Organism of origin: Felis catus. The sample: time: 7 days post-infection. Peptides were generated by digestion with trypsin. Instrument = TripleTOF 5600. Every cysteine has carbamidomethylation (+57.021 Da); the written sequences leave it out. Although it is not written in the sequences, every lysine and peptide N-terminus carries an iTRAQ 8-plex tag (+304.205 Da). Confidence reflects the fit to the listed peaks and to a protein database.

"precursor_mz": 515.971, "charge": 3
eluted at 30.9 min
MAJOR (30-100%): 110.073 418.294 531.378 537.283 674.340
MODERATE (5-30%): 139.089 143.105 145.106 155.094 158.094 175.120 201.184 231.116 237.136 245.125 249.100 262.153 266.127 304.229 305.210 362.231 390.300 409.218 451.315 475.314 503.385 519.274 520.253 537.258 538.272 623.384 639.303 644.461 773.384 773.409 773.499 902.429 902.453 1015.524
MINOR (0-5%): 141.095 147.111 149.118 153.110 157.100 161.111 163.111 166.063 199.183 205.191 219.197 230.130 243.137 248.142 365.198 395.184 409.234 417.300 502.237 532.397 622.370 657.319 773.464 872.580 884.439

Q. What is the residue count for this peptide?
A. Length: 10 residues.

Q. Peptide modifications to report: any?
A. No modification to report.

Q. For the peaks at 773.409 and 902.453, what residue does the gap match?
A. The match is glutamate (E): gap 129.044, residue mass 129.043.

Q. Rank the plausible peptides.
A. LILEVHQFSR [firm]

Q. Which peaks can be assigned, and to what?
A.
- 110.073: H immonium
- 158.094: y1-17
- 175.120: y1
- 237.136: VH internal
- 243.137: LE internal
- 245.125: y2-17
- 262.153: y2
- 266.127: HQ internal
- 390.300: a1
- 409.218: y3
- 418.294: b1
- 503.385: a2
- 519.274: y4-18
- 520.253: y4-17
- 531.378: b2
- 537.283: y4
- 644.461: b3
- 657.319: y5-17
- 674.340: y5
- 773.409: y6
- 773.464: precursor^2+
- 773.499: b4
- 872.580: b5
- 884.439: y7-18
- 902.453: y7
- 1015.524: y8

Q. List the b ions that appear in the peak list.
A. b1, b2, b3, b4 and b5.

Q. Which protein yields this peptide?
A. Spectrin beta chain (SPTBN1, A0ABI7VQT8), residues 2017 to 2026.

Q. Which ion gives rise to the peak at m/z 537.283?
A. m/z 537.283 represents y4, namely the last 4 residues (QFSR), charge 1+.